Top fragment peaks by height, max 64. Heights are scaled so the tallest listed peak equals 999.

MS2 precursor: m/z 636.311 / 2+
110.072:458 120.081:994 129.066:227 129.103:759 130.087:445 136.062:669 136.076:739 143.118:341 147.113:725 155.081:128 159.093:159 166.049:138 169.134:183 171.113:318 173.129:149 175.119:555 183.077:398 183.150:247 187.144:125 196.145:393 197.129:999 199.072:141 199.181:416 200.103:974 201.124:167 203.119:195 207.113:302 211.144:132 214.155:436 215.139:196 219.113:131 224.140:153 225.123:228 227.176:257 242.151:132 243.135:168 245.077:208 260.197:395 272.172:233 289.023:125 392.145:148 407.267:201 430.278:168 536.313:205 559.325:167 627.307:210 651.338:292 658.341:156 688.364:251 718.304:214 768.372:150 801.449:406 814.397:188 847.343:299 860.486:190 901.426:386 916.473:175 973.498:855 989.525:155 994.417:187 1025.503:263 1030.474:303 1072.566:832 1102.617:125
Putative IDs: {"QLESYDEFIK": 0.99}
Elemental formula: C58H86N12O20; Calculated monoisotopic mass: 1270.6081 Da; Matched intensity: 37%; From protein: Centrosome-associated protein 350 (CEP350, Q5VT06); Location: 2093-2102; Species: Homo sapiens; Precursor neutral mass: 1270.607 Da; Residues the ladder does not order: Q1-L2
Peak identities:
120.081  F immonium
129.103  y1-H2O
130.087  y1-NH3
136.076  Y immonium
147.113  y1
214.155  a2
224.140  b2-H2O
225.123  b2-NH3
242.151  b2
260.197  y2
392.145  internal-DEF
407.267  y3
536.313  y4
627.307  precursor-H2O^2
651.338  y5
718.304  b6-H2O
814.397  y6
847.343  b7-H2O
901.426  y7
994.417  b8-H2O
1030.474  y8

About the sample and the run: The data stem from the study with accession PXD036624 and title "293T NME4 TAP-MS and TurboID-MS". The specimen is from Homo sapiens. Recorded for this sample: strain: HEK293T; material: cells; treatment: bait: NME4. Proteolytic enzyme: trypsin. Acquisition details: instrument Q Exactive HF, fragmentation HCD.